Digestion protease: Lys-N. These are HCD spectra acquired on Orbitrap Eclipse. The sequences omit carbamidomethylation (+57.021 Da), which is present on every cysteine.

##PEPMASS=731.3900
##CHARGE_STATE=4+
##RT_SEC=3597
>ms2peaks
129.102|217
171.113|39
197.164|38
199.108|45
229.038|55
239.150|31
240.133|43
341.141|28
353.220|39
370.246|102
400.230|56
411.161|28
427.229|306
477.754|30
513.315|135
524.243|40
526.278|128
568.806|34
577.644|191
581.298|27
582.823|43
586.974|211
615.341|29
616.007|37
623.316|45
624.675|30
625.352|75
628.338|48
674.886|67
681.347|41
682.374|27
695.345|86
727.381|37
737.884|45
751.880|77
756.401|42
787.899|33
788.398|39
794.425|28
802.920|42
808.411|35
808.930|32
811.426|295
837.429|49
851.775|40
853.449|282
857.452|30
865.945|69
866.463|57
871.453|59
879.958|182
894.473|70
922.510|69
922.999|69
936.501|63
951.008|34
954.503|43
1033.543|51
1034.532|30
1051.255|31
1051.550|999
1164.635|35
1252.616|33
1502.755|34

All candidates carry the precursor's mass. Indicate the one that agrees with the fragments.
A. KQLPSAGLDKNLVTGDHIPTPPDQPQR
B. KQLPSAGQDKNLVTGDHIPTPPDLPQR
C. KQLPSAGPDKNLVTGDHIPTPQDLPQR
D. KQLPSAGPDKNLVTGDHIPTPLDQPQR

Chosen: C (KQLPSAGPDKNLVTGDHIPTPQDLPQR). Matched b and y ions per candidate: 4 for A, 5 for B, 26 for C and 24 for D.

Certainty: 99%
Fragment assignments: internal PT-CO 171.11, internal PT 199.11, b2-H2O 239.15, b2-NH3 240.13, b3-NH3 353.22, b3 370.25, y3 400.23, internal TGDH 411.16, y7^2 427.23, y8^2 477.75, y4 513.32, y9^2 526.28, b11^2 568.81, y10^2 582.82, b17^3 586.97, b18^3 624.68, b12^2 625.35, y5 628.34, b13^2 674.89, y6 756.40, y14^2 787.90, y14^2 isotope 788.40, b16-NH3^2 802.92, b16^2 811.43, y15^2 837.43, y24^3 851.78, y7 853.45, b17-NH3^2 871.45, b17^2 879.96, b9 894.47, b18^2 936.50, y17^2 951.01, y8 954.50, y9-H2O 1033.54, y9-NH3 1034.53, y9 1051.55, y10 1164.64